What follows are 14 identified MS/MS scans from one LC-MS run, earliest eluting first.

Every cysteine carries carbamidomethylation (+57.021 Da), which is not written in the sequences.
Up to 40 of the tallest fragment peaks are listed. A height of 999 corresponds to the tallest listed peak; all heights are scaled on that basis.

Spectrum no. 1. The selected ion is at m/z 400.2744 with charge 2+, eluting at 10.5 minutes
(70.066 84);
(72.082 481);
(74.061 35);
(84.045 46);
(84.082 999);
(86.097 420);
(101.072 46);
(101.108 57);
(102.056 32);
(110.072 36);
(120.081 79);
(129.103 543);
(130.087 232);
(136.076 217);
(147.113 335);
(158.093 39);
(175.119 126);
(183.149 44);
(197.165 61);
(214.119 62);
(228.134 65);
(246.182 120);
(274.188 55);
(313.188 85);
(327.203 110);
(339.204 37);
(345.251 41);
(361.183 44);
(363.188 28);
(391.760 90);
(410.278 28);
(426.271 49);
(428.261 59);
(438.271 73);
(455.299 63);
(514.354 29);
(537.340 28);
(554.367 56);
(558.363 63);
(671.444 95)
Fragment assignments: {"imm. V": 72.08, "imm. K-NH3": 84.08, "imm. L/I": 86.10, "a1": 101.11, "y1-H2O": 129.10, "y1-NH3": 130.09, "y1": 147.11, "int(NV)": 214.12, "int(LN)": 228.13, "y2": 246.18, "int(NVV)": 313.19, "int(LNV)": 327.20, "b3-NH3": 339.20, "y3": 345.25, "parent-NH3^2+": 391.76, "int(LNVV)": 426.27, "b4-NH3": 438.27, "b4": 455.30, "b5-NH3": 537.34, "b5": 554.37, "y5": 558.36, "y6": 671.44}
First choice: KLNVVVK
Estimated confidence: 99%
Molecular formula: C37H70N10O9
Calculated mass: 798.5327 Da
Bond coverage: 5 of 6
Protein's organism: Mus musculus
Measured neutral mass: 798.534 Da

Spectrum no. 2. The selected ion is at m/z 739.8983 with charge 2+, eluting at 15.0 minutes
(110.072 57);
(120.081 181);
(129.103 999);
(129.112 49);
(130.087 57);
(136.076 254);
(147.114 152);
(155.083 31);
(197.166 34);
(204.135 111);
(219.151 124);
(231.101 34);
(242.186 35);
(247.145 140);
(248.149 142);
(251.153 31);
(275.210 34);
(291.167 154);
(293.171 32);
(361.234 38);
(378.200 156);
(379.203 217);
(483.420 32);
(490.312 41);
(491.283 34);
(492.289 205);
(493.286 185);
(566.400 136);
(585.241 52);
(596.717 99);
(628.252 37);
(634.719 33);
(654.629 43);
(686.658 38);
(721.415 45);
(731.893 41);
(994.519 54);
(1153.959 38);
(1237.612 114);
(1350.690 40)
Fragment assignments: {"imm. F": 120.08, "y1-H2O": 129.10, "y1-NH3": 130.09, "y1": 147.11, "b2": 242.19, "y2": 275.21, "y8": 994.52, "y10": 1237.61, "y11": 1350.69}
First choice: KLNETLDENFKK
Estimated confidence: 90%
Molecular formula: C65H107N17O22
Calculated mass: 1477.7777 Da
Bond coverage: 5 of 11
Protein's organism: Mus musculus
Measured neutral mass: 1477.782 Da

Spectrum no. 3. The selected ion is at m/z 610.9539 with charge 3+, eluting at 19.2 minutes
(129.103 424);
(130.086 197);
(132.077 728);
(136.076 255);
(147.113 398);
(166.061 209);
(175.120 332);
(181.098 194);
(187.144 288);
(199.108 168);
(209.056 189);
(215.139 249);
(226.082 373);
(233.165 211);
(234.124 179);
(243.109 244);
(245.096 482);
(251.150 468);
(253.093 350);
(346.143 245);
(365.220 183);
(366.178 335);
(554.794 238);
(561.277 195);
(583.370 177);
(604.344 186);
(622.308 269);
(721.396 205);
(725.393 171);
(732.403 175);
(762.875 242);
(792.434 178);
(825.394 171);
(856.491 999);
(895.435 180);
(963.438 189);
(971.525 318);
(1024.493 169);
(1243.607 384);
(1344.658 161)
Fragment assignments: {"y1-H2O": 129.10, "y1-NH3": 130.09, "y1": 147.11, "b2-NH3": 226.08, "b2": 243.11, "y10^2+": 622.31, "y10": 1243.61, "y11": 1344.66}
First choice: NQPM(+15.99)TPEAVRDNWEK
Estimated confidence: 90%
Molecular formula: C77H119N23O27S
Calculated mass: 1829.8366 Da
Bond coverage: 4 of 14
Protein's organism: Mus musculus
Measured neutral mass: 1829.840 Da

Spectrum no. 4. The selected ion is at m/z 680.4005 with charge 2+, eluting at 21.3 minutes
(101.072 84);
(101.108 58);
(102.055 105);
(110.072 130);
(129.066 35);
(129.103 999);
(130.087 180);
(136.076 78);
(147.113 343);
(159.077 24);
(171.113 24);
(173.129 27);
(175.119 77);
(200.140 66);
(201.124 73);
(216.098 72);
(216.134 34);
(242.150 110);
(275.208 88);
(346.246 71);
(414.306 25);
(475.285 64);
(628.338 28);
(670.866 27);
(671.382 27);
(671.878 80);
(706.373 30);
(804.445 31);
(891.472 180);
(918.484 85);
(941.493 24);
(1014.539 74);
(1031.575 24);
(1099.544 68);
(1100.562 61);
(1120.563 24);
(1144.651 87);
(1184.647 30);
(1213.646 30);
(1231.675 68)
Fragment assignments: {"a1": 101.11, "imm. E": 102.06, "y1-H2O": 129.10, "y1-NH3": 130.09, "y1": 147.11, "b2": 216.13, "y2": 275.21, "y3": 346.25, "y4": 475.29, "parent-H2O^2+": 671.38, "parent-NH3^2+": 671.88, "y7": 804.45, "y8": 918.48, "b9": 1014.54, "y9": 1031.58, "y10": 1144.65, "y11": 1231.68}
First choice: KSLLNSLEEAKK
Estimated confidence: 99%
Molecular formula: C59H106N16O20
Calculated mass: 1358.7769 Da
Bond coverage: 9 of 11
Protein's organism: Mus musculus
Measured neutral mass: 1358.786 Da

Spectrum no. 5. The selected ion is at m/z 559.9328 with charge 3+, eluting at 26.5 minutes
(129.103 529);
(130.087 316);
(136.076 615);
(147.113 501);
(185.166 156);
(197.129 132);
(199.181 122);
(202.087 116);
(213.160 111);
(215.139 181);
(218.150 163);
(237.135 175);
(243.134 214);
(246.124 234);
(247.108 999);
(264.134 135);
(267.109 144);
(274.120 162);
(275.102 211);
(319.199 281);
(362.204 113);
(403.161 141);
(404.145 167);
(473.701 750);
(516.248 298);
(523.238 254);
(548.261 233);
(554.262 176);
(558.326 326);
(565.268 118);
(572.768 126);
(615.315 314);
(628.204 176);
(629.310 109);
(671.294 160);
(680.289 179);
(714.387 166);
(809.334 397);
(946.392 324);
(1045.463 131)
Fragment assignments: {"y1-H2O": 129.10, "y1-NH3": 130.09, "imm. Y": 136.08, "y1": 147.11, "int(LV-CO)": 185.17, "int(LV)": 213.16, "int(EL-CO)": 215.14, "y2": 218.15, "int(VH)": 237.14, "int(EL)": 243.13, "a2": 264.13, "int(HE)": 267.11, "b2-H2O": 274.12, "b2-NH3": 275.10, "y3": 319.20, "b3-H2O": 403.16, "b3-NH3": 404.15, "y8^2+": 473.70, "b4-H2O": 516.25, "y9^2+": 523.24, "b9-H2O^2+": 548.26, "parent-NH3^3+": 554.26, "y5": 565.27, "y10^2+": 572.77, "b5-H2O": 615.32, "y11^2+": 629.31, "b11-H2O^2+": 671.29, "y6": 680.29, "b6-H2O": 714.39, "y7": 809.33, "y8": 946.39, "y9": 1045.46}
First choice: QYELVVHEDMDTAK
Estimated confidence: 99%
Molecular formula: C72H112N18O26S
Calculated mass: 1676.7716 Da
Bond coverage: 10 of 13
Protein's organism: Mus musculus
Measured neutral mass: 1676.777 Da

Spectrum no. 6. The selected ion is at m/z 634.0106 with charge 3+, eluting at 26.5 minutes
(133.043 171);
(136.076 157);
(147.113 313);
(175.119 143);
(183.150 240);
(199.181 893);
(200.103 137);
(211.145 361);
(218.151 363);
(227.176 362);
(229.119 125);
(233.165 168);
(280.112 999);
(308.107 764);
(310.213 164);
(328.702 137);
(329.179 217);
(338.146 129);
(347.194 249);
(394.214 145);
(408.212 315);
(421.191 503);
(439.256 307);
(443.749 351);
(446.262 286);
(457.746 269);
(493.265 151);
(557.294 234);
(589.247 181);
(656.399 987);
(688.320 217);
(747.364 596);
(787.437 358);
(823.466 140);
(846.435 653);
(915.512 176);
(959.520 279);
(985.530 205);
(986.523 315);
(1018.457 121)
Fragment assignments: {"y1": 147.11, "int(PL-CO)": 183.15, "a2": 199.18, "int(AQ)": 200.10, "int(PL)": 211.15, "y2": 218.15, "b2": 227.18, "int(VE)": 229.12, "int(PLV)": 310.21, "y6^2+": 328.70, "y3-H2O": 329.18, "int(EAH)": 338.15, "y3": 347.19, "b7^2+": 408.21, "int(PLVE)": 439.26, "y4": 446.26, "b8^2+": 457.75, "b9^2+": 493.27, "b10^2+": 557.29, "y6": 656.40, "y7": 787.44, "b9": 985.53}
First choice: ILEAHHNVAQMPLVEAK
Estimated confidence: 99%
Molecular formula: C84H138N24O24S
Calculated mass: 1899.0037 Da
Bond coverage: 10 of 16
Protein's organism: Mus musculus
Measured neutral mass: 1899.010 Da

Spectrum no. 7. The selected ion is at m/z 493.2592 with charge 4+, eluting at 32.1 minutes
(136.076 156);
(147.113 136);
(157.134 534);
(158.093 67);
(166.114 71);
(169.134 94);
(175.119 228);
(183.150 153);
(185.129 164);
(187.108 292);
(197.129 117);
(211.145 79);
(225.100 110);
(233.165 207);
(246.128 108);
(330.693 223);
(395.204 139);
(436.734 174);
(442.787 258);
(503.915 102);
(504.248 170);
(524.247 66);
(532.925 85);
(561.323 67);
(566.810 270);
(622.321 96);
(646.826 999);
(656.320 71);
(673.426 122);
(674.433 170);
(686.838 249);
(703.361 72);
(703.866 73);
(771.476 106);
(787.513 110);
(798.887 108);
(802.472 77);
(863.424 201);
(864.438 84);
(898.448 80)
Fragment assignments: {"y1-NH3": 158.09, "y2^2+": 166.11, "y1": 175.12, "a2": 233.17, "y5^2+": 330.69, "y7^2+": 436.73, "y12^3+": 503.92, "y12^3+ isotope": 504.25, "y13^3+": 532.93, "y10^2+": 622.32, "y11^2+": 686.84, "y13^2+": 798.89, "b15^2+": 898.45}
First choice: IFLSHEELEPDSIERR
Estimated confidence: 99%
Molecular formula: C86H136N24O29
Calculated mass: 1968.9905 Da
Bond coverage: 8 of 15
Protein's organism: Mus musculus
Measured neutral mass: 1969.008 Da

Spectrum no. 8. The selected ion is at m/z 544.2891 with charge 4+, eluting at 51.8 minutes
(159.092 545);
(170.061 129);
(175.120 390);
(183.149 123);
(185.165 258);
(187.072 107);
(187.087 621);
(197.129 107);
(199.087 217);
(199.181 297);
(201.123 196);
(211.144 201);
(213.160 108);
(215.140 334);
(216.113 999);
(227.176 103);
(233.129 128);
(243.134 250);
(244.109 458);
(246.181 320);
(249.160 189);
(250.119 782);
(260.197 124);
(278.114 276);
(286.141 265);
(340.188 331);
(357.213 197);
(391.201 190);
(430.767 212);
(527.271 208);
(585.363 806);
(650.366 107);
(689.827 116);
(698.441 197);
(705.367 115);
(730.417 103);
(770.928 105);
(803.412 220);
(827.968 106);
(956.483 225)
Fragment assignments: {"imm. W": 159.09, "a2": 216.11, "b2": 244.11, "y2": 246.18, "int(PIE)": 340.19, "y3-H2O": 357.21, "int(NYI)": 391.20, "y5": 585.36, "y6": 698.44, "y13^2+": 770.93}
First choice: GWNYILEKYDGHLPIEVK
Estimated confidence: 90%
Molecular formula: C103H152N24O28
Calculated mass: 2173.1208 Da
Bond coverage: 5 of 17
Protein's organism: Mus musculus
Measured neutral mass: 2173.127 Da

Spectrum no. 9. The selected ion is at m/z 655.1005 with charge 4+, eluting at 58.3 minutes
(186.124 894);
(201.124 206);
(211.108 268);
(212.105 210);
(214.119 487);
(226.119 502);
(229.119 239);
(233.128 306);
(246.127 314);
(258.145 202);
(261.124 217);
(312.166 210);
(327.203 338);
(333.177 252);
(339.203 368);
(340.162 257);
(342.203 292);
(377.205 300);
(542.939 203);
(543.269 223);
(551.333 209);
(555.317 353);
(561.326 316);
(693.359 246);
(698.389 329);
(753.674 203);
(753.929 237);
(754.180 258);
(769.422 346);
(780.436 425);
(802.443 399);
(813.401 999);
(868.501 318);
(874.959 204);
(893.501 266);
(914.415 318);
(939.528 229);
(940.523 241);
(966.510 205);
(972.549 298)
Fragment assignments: {"a2": 186.12, "int(LD-CO)": 201.12, "int(PGG)": 212.11, "b2": 214.12, "int(PQ)": 226.12, "int(LD)": 229.12, "y2-H2O": 258.15, "b3": 327.20, "int(PQL)": 339.20, "int(PGGGA)": 340.16, "int(LLD)": 342.20, "y3": 377.21, "b5": 555.32, "y5": 561.33, "y6": 698.39, "y7": 769.42, "b7": 780.44, "y17^2+": 813.40, "y8": 868.50, "b8": 893.50, "y9": 939.53, "y9 isotope": 940.52}
First choice: NVLLDPQLVPGGGASEMAVAHALTEK
Estimated confidence: 90%
Molecular formula: C114H189N31O37S
Calculated mass: 2616.3581 Da
Bond coverage: 12 of 25
Protein's organism: Mus musculus
Measured neutral mass: 2616.373 Da

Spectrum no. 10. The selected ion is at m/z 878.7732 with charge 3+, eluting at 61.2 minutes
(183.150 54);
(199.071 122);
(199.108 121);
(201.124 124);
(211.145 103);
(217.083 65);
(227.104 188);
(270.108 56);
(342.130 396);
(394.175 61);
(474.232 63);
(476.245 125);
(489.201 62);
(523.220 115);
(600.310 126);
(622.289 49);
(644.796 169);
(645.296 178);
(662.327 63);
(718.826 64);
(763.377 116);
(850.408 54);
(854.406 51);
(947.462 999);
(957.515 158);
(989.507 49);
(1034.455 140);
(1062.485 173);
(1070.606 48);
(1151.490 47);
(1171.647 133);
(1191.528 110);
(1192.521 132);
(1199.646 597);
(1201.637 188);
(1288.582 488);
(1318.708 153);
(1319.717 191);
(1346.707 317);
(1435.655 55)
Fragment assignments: {"int(PL-CO)": 183.15, "int(DT-H2O)": 199.07, "int(PE-CO)": 199.11, "int(TV)": 201.12, "int(PL)": 211.15, "int(DT)": 217.08, "int(PE)": 227.10, "int(PED)": 342.13, "y8^2+": 474.23, "y4": 476.25, "int(FPED)": 489.20, "b6": 600.31, "y11^2+": 644.80, "y5-NH3": 645.30, "y5": 662.33, "y6": 763.38, "y7": 850.41, "y8": 947.46, "b9": 957.52, "y9": 1062.49, "b10": 1070.61, "a11": 1171.65, "y10": 1191.53, "y10 isotope": 1192.52, "b11": 1199.65, "y11": 1288.58, "b12": 1346.71, "y12": 1435.66}
First choice: GDTVARPLFLEFPEDPSTWSVDR
Estimated confidence: 99%
Molecular formula: C119H176N30O38
Calculated mass: 2633.2762 Da
Bond coverage: 12 of 22
Protein's organism: Mus musculus
Measured neutral mass: 2633.298 Da

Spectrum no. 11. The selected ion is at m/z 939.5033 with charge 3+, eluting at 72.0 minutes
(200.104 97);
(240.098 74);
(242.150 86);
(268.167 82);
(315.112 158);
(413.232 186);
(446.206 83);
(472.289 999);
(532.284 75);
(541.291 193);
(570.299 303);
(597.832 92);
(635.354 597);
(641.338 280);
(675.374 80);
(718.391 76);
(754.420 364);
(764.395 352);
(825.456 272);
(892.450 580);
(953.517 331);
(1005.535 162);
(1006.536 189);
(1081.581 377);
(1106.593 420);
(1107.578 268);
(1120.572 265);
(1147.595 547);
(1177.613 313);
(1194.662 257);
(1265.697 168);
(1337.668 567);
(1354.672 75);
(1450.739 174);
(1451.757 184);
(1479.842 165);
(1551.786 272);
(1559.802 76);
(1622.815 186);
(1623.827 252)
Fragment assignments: {"int(AQ)": 200.10, "int(QL)": 242.15, "b8^2+": 413.23, "int(ATLC)": 446.21, "y4": 472.29, "b10-H2O^2+": 532.28, "b10^2+": 541.29, "b5": 570.30, "b11^2+": 597.83, "y5": 635.35, "b6": 641.34, "b13-NH3^2+": 675.37, "b7": 754.42, "y6": 764.40, "b8": 825.46, "y7": 892.45, "b9": 953.52, "y8": 1005.54, "y8 isotope": 1006.54, "b10": 1081.58, "y9": 1106.59, "y10": 1177.61, "b11": 1194.66, "b12": 1265.70, "y11": 1337.67, "y12": 1450.74, "b14": 1479.84, "y13": 1551.79, "y14": 1622.82, "y14 isotope": 1623.83}
First choice: GRQLDALAQQIATLCATLQEYPSIR
Estimated confidence: 99%
Molecular formula: C121H202N36O39S
Calculated mass: 2815.4651 Da
Bond coverage: 17 of 24
Protein's organism: Mus musculus
Measured neutral mass: 2815.488 Da

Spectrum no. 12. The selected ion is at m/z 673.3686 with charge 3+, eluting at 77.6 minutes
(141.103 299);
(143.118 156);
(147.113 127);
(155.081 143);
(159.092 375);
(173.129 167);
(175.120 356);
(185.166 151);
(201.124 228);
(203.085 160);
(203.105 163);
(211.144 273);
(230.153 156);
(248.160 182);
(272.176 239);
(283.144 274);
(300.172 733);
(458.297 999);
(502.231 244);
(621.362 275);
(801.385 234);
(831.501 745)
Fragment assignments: {"y1": 147.11, "int(PG)": 155.08, "imm. W": 159.09, "int(MA)": 203.09, "int(IP)": 211.14, "y2-H2O": 230.15, "y2": 248.16, "a2": 272.18, "b2": 300.17, "y4": 458.30, "int(PGFAE)": 502.23, "y5": 621.36, "y7": 831.50}
First choice: LWIPGFAEMAAPLYPLTK
Estimated confidence: 90%
Molecular formula: C99H148N20O23S
Calculated mass: 2017.0747 Da
Bond coverage: 6 of 17
Measured neutral mass: 2017.084 Da

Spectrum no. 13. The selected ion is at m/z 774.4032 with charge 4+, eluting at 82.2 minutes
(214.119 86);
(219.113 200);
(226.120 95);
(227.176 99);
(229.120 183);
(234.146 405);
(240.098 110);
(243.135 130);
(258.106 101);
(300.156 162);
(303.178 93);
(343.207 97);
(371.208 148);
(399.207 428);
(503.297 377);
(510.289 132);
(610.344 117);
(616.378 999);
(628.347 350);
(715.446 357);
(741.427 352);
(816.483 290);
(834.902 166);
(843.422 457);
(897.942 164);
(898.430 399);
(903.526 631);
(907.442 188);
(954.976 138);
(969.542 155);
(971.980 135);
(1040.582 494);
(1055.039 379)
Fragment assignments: {"y2": 234.15, "int(LDA)": 300.16, "int(PMGI)": 399.21, "int(INKF)": 503.30, "y4": 510.29, "b6-H2O": 610.34, "b6": 628.35, "b7": 741.43, "y7": 843.42, "y15-H2O^2+": 897.94, "y15-NH3^2+": 898.43, "b9": 969.54, "b10": 1040.58}
First choice: KTPMGIILDALEQQEDNINKFADYISK
Estimated confidence: 90%
Molecular formula: C137H220N34O45S
Calculated mass: 3093.5693 Da
Bond coverage: 7 of 26
Protein's organism: Mus musculus
Measured neutral mass: 3093.584 Da

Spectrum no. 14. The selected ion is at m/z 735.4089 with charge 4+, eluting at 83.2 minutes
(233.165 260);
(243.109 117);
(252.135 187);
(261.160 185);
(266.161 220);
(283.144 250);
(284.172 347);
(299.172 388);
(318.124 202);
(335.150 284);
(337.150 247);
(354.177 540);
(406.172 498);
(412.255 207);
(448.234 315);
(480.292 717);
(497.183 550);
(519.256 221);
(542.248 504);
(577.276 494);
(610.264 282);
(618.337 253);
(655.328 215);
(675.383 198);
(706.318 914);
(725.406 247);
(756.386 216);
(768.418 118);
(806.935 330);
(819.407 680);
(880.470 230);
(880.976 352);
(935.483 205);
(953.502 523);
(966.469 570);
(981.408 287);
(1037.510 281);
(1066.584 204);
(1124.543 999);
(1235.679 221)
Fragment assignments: {"y2-H2O": 266.16, "y2": 284.17, "b3": 299.17, "b4": 412.26, "y4": 480.29, "int(PSLED)": 542.25, "y11^2+": 618.34, "int(PSLEDL)": 655.33, "y13^2+": 725.41, "y14^2+": 806.94, "y15^2+": 880.47, "y15^2+ isotope": 880.98, "b9-H2O": 935.48, "b9": 953.50, "b10": 1066.58, "y11": 1235.68}
First choice: QGLLPSLEDLLFYTIAEGQEKIPVHK
Estimated confidence: 90%
Molecular formula: C136H216N32O40
Calculated mass: 2937.5852 Da
Bond coverage: 10 of 25
Protein's organism: Mus musculus
Measured neutral mass: 2937.606 Da

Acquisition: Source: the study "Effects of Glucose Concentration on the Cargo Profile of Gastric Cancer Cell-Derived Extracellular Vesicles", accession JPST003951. Sample organism: Mus musculus. The sample: strain: GAN-KP gastric cancer cells; material: extracellular vesicles from conditioned medium. The peptides result from digestion with trypsin. Run on Q Exactive.